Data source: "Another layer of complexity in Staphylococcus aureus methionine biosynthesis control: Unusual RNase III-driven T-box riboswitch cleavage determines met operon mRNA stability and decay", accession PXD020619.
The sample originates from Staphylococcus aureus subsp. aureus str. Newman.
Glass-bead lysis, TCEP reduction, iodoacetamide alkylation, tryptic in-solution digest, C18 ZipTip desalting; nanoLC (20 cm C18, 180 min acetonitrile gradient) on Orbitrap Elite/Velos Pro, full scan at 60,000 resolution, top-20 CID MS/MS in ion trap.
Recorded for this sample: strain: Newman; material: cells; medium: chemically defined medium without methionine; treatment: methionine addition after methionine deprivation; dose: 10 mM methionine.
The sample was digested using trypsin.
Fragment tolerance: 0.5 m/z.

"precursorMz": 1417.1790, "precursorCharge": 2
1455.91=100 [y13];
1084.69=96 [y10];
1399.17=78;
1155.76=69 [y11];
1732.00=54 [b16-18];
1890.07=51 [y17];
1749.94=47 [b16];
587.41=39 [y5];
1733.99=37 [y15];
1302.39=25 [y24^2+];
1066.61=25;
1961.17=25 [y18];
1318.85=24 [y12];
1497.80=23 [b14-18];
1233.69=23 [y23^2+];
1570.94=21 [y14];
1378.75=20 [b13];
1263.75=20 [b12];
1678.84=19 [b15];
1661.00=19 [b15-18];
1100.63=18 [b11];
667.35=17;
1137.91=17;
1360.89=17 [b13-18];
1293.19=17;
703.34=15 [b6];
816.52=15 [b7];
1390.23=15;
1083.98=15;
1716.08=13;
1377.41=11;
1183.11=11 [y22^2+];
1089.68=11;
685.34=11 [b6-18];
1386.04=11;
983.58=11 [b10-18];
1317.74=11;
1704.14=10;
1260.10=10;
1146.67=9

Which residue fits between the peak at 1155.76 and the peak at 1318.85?
That is a gap of 163.09, so it matches tyrosine (Y) (residue mass 163.06).

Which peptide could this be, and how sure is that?
- ETHTSFLGAGVYDHYAPSVVDAMISR(+10) | high

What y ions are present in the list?
y5, y10, y11, y12, y13, y14, y15, y17, y18, y22, y23 and y24.

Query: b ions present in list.
b6, b7, b11, b12, b13, b15 and b16.

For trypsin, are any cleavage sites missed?
Count: 0.